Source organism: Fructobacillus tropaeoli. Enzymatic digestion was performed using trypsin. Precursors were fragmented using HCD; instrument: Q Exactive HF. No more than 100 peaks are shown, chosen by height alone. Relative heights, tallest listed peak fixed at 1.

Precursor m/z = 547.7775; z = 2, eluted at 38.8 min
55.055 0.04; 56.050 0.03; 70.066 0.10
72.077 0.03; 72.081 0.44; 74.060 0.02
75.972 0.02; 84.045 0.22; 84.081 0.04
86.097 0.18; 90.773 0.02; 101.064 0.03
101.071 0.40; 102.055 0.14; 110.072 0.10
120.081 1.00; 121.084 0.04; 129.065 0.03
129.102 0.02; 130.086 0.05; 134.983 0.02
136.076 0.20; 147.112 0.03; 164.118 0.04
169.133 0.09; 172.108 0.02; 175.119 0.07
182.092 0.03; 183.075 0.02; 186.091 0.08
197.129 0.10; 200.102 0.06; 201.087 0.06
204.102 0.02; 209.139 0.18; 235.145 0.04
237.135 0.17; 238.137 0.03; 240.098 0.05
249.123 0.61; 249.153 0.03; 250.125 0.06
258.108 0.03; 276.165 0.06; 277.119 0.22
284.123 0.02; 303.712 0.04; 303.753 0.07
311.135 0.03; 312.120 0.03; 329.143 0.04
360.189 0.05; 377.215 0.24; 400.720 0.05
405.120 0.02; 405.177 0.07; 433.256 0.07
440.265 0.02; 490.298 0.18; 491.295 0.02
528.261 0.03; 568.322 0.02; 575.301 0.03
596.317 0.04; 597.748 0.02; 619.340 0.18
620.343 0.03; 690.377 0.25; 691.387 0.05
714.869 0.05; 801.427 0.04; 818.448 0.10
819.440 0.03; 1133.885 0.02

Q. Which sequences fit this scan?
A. FEQAEITTR, probability 99%

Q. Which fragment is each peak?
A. 74.060 (imm T) | 84.045 (imm E-H2O) | 86.097 (imm L/I) | 101.071 (imm Q) | 102.055 (imm E) | 120.081 (imm F) | 121.084 (imm F+i) | 172.108 (int. QA-CO) | 175.119 (y1) | 183.075 (int. AE-H2O) | 200.102 (int. QA) | 201.087 (int. AE) | 240.098 (int. EQ-H2O) | 249.123 (a2) | 250.125 (a2+i) | 258.108 (int. EQ) | 276.165 (y2) | 277.119 (b2) | 311.135 (int. EQA-H2O) | 329.143 (int. EQA) | 360.189 (y3-NH3) | 377.215 (y3) | 400.720 (y7-H2O(2+)) | 405.177 (b3) | 490.298 (y4) | 619.340 (y5) | 620.343 (y5+i) | 690.377 (y6)

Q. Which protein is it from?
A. Elongation factor P (efp, A0A3F3H0B9), residues 61 to 69.

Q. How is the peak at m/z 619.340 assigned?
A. What appears at m/z 619.340 is y5, namely the last 5 residues (EITTR), charge 1+.

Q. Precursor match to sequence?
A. Calculated m/z: 547.7775; error: +0.1 ppm.

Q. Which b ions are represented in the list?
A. b2 and b3.